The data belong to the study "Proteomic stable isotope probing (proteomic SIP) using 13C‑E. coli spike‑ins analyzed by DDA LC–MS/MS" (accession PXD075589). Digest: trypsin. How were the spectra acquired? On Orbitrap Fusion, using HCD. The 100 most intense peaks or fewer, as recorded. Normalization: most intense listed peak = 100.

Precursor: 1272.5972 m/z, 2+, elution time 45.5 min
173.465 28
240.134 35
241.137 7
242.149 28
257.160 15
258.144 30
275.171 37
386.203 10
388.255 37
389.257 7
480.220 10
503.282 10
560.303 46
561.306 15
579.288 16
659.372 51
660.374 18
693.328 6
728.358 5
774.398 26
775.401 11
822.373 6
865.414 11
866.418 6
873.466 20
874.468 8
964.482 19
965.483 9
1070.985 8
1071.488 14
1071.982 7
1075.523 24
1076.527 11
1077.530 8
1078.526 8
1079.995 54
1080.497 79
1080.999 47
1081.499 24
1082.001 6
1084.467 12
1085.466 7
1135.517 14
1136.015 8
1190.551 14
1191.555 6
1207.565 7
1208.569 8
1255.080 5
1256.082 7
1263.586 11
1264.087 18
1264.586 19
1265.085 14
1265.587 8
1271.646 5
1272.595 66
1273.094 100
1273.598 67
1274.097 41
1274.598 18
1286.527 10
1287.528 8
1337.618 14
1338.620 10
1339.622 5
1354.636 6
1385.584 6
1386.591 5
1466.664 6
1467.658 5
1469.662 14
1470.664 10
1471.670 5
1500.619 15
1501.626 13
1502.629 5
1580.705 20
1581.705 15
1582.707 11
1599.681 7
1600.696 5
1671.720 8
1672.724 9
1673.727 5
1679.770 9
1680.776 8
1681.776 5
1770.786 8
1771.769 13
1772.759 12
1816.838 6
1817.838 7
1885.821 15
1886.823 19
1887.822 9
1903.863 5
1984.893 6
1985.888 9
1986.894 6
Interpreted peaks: 275.171: y2 | 388.255: y3 | 503.282: y4 | 560.303: y5 | 659.372: y6 | 774.398: y7 | 873.466: y8 | 1075.523: y10 | 1190.551: y11 | 1337.618: y12 | 1466.664: y13 | 1580.705: y14 | 1679.770: y15 | 1816.838: y16 | 1903.863: y17 | 1079.995: y20++ | 258.144: b3 | 386.203: b4 | 728.358: b8 | 865.414: b9 | 964.482: b10 | 1078.526: b11 | 1207.565: b12 | 1354.636: b13 | 1469.662: b14 | 1671.720: b16 | 1770.786: b17 | 1885.821: b18 | 1984.893: b19 | 1135.517: b22++ | 257.160: y2-H2O | 1070.985: y20-H2O++ | 1071.488: y20-NH3++ | 240.134: b3-H2O | 1263.586: prec-H2O++ | 1272.595: prec++ | 242.149: internal LQ | 480.220: internal HVNE | 579.288: internal PGTSHV | 241.137: b3-H2O isotope | 389.257: y3 isotope | 561.306: y5 isotope | 660.374: y6 isotope | 775.401: y7 isotope | 866.418: b9 isotope | 874.468: y8 isotope | 965.483: b10 isotope | 1071.982: y20-NH3++ isotope | 1076.527: y10 isotope | 1077.530: y10 2nd isotope | 1080.497: y20++ isotope | 1080.999: y20++ 2nd isotope | 1081.499: y20++ 3rd isotope | 1136.015: b22++ isotope | 1191.555: y11 isotope | 1208.569: b12 isotope | 1264.087: prec-H2O++ isotope | 1264.586: prec-H2O++ 2nd isotope | 1265.085: prec-H2O++ 3rd isotope | 1273.094: prec++ isotope | 1273.598: prec++ 2nd isotope | 1274.097: prec++ 3rd isotope | 1338.620: y12 isotope | 1339.622: y12 2nd isotope | 1467.658: y13 isotope | 1470.664: b14 isotope | 1471.670: b14 2nd isotope | 1581.705: y14 isotope | 1582.707: y14 2nd isotope | 1672.724: b16 isotope | 1673.727: b16 2nd isotope | 1680.776: y15 isotope | 1681.776: y15 2nd isotope | 1817.838: y16 isotope | 1886.823: b18 isotope | 1887.822: b18 2nd isotope | 1985.888: b19 isotope | 1986.894: b19 2nd isotope
Top candidate: GSLQPGTSHVNEFDSDVDVGDLQK [near certain]
Mods: none
Molecular formula: C107H166N30O42
Precursor error: +0.9 ppm
Residues whose order the peaks leave open: G1-L3, P5-T7, S15-D16, Q23-K24